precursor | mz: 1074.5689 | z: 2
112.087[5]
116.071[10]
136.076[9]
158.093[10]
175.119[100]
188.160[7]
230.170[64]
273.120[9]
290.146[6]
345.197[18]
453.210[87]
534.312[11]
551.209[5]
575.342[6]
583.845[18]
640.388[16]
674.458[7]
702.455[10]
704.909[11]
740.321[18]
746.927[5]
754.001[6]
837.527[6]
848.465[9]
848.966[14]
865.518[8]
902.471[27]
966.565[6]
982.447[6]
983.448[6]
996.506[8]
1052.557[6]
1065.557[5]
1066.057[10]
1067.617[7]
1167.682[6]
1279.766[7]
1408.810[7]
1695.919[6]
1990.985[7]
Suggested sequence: (+229.16)-DK(+229.16)YTTVLETADYDR
Certainty: 0.99
Modified residues: a TMT 6/10/11-plex tag on the N-terminus and a TMT 6/10/11-plex tag on K2; Monoisotopic mass: 2147.1152 Da; Protein's organism: Mus musculus
Annotated peaks: immonium R-NH3 (112.087), immonium Y (136.076), y1-NH3+ (158.093), y1+ (175.119), intact tag (230.170), y2-NH3+ (273.120), y2+ (290.146), b1+ (345.197), y3+ (453.210), y4-NH3+ (551.209), b7++ (640.388), a2+ (674.458), b2+ (702.455), b8++ (704.909), y6+ (740.321), b9-NH3++ (746.927), a3+ (837.527), b11++ (848.465), b11++ isotope (848.966), b3+ (865.518), y13++ (902.471), b4+ (966.565), y8+ (982.447), y8+ isotope (983.448), precursor-H2O++ (1065.557), precursor-NH3++ (1066.057), b5+ (1067.617), b7+ (1279.766), b8+ (1408.810), b11+ (1695.919)

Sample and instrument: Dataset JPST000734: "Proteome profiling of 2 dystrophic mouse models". Biological source: Mus musculus. Recorded for this sample: strain: C57BL/6 background; material: tibialis anterior muscle; health: mixed: healthy and Duchenne muscular dystrophy models; time: 16 weeks of age; multiplexed genotypes: wild type, mdx, mdx52 (3 mice each); fraction: IEF fraction 31. Peptides were generated by digestion with trypsin. Setup: Q Exactive, HCD.